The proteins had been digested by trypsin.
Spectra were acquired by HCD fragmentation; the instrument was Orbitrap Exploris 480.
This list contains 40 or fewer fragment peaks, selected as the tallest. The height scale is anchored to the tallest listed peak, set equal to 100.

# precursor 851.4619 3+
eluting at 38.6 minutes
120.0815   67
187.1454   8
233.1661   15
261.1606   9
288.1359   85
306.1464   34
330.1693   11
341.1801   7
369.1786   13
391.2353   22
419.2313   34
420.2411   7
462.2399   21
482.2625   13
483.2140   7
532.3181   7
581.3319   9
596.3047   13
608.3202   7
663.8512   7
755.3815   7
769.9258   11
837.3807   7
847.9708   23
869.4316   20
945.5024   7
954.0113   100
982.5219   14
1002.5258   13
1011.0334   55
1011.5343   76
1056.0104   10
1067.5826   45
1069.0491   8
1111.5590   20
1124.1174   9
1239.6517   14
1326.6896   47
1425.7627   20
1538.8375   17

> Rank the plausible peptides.
GTFIINPDGVLVSKEINFYNVGR
Reliability: 0.99
Alternatives: none

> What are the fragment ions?
120.08 immonium F, 233.17 internal FI-CO, 261.16 internal FI, 288.14 b3-H2O, 306.15 b3, 369.18 internal PDGV, 391.24 a4, 419.23 b4, 482.26 internal PDGVL, 532.32 b5, 581.33 internal PDGVLV, 608.32 y5, 663.85 y11 2+, 755.38 y6, 769.93 y13 2+, 847.97 y15 2+, 869.43 y7, 945.50 y17-NH3 2+, 954.01 y17 2+, 982.52 y8, 1002.53 y18-NH3 2+, 1011.03 y18 2+, 1011.53 y18 2+ 13C, 1067.58 y19 2+, 1111.56 y9, 1124.12 y20 2+, 1239.65 y10, 1326.69 y11, 1425.76 y12, 1538.84 y13

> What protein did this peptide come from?
Alkyl hydroperoxide reductase C (C3Y92_16600, A0A4P6HPY9, Solidesulfovibrio carbinolicus), residues 142 to 164.

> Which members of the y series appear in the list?
y5, y6, y7, y8, y9, y10, y11, y12, y13, y15, y17, y18, y19 and y20.